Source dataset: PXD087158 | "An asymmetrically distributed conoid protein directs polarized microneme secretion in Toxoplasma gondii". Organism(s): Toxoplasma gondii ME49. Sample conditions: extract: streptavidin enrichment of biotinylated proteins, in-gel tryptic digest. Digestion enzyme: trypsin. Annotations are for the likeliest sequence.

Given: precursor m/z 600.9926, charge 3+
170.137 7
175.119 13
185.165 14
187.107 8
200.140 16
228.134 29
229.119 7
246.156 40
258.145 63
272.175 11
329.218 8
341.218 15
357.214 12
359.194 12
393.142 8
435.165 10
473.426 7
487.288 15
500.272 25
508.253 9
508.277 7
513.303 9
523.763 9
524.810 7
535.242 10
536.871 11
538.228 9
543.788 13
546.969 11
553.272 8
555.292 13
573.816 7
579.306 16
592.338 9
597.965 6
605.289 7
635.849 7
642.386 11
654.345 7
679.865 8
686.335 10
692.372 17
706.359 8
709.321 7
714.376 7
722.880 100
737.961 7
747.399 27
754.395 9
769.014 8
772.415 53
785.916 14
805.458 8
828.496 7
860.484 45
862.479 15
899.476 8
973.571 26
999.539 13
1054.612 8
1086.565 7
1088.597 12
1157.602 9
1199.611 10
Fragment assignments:
175.12,y1
246.16,y2
508.25,y4
692.37,y6
805.46,y7
862.48,y8
999.54,y9
500.27,y9^2+
1086.57,y10
543.79,y10^2+
1157.60,y11
579.31,y11^2+
635.85,y12^2+
722.88,y14^2+
772.42,y15^2+
258.15,b3
357.21,b4
329.22,a4
187.11,internal-VS
359.19,internal-SSLA
Possible peptides: {"SGLVSSLASHGIALFDAR": "99%"}
Molecular formula: C79H129N23O25; Monoisotopic mass: 1799.9530 Da; Intensity explained: 47%; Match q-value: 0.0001; Observed mass: 1799.956 Da